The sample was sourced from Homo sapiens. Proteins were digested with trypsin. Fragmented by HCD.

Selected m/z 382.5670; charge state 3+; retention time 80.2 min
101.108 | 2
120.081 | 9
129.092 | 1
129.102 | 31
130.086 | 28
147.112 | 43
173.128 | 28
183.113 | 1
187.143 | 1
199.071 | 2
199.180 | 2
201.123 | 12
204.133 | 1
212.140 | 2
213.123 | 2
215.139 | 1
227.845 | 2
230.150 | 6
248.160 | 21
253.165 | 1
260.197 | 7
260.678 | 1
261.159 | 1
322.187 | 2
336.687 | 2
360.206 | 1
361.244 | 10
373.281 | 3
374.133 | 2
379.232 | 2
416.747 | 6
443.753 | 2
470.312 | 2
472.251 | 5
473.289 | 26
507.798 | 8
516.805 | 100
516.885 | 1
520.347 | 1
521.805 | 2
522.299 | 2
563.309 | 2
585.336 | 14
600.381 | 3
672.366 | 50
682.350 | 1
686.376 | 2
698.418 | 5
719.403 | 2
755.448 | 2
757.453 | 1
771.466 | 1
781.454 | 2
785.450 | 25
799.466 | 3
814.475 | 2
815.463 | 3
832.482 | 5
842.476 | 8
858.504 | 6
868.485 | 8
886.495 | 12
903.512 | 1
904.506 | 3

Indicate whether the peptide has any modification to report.
No, none.

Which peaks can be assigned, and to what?
mz,ion
147.112,y1+ +K
248.160,y2+ +T
361.244,y3+ +I
719.403,y6+ +RSD
360.206,y6++
832.482,y7+ +L
416.747,y7++
473.289,y8++ +L
516.805,y9++ +S
201.123,b2+ +IS
785.450,b7+
129.102,y1-H2O+
130.086,y1-NH3+
230.150,y2-H2O+
814.475,y7-H2O+
815.463,y7-NH3+
507.798,y9-H2O++
183.113,b2-H2O+
173.128,a2+
757.453,a7+
187.143,internal IT-CO
215.139,internal IT
472.251,internal LRSD
101.108,immonium K

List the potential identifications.
#1 ISLLRSDITK (almost certain)

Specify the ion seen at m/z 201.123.
That peak, m/z 201.123, is b2+: the first 2 residues (IS), charge 1+.